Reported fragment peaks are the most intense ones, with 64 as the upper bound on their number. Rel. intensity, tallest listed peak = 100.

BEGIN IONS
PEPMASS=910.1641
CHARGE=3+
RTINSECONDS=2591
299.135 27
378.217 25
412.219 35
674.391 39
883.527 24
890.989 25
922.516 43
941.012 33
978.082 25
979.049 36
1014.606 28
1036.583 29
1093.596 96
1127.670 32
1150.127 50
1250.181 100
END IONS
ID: TQSLINDINETSVSVLNLIVANKDK, fairly high
Mods: none; Molecular formula: C117H202N32O42; Monoisotopic mass: 2727.4654 Da; Precursor error: +1.8 ppm; Measured neutral mass: 2727.470 Da
What each peak is:
m/z 674.391: y6
m/z 1014.606: y9 +NLI
m/z 1127.670: y10 +L
m/z 922.516: y17^2
m/z 979.049: y18^2 +I
m/z 1036.583: y19^2 +D
m/z 1093.596: y20^2 +N
m/z 1150.127: y21^2 +I
m/z 1250.181: y23^2 +SL
m/z 883.527: y8-NH3
m/z 299.135: b3-H2O
m/z 412.219: b4-H2O

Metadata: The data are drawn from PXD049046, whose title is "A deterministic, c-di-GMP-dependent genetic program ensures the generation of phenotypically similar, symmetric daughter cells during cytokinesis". Organism(s): Myxococcus xanthus. Experimental condition: material: cells; treatment: biotin 100 µM and cephalexin 35 µg/ml; time: 4 h; medium: 1% CTT liquid medium; extract: streptavidin enrichment of biotinylated proteins, on-bead tryptic digest. Enzymatic digestion was performed using trypsin. Peptides were fragmented with HCD and the spectra were recorded on Orbitrap Exploris 480.